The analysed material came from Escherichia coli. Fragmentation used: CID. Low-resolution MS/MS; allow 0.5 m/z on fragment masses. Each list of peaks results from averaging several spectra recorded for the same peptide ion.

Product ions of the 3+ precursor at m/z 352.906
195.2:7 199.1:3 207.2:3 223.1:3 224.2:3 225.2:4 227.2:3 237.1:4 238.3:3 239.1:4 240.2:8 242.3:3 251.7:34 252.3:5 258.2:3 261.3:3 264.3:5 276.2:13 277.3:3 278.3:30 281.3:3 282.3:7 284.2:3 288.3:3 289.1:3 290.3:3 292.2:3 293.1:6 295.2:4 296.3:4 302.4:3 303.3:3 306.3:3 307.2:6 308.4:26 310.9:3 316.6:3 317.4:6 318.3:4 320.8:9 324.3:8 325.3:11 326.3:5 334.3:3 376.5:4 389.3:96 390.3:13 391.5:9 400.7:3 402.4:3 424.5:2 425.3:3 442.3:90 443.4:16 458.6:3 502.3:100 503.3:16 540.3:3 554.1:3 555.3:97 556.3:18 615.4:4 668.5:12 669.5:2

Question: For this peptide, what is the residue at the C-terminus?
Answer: K = lysine.

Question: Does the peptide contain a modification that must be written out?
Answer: The answer is no.

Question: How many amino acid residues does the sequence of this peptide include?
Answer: 9 residues in total.

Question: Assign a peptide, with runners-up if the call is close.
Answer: KLSILLLEK (near certain, 99%)

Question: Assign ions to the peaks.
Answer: b2-H2O (224.2), b2-NH3 (225.2), y4++ (251.7), y2-H2O (258.2), y2 (276.2), b5++ (278.3), y5++ (308.4), y3 (389.3), y3 isotope (390.3), b4 (442.3), b4 isotope (443.4), y4 (502.3), y4 isotope (503.3), b5 (555.3), b5 isotope (556.3), y5 (615.4), b6 (668.5), b6 isotope (669.5)

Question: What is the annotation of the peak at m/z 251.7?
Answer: m/z 251.7 corresponds to y4++, i.e. the last 4 residues (LLEK), charge 2+.

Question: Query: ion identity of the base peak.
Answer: The ion y4 accounts for m/z 502.3: the last 4 residues (LLEK), charge 1+.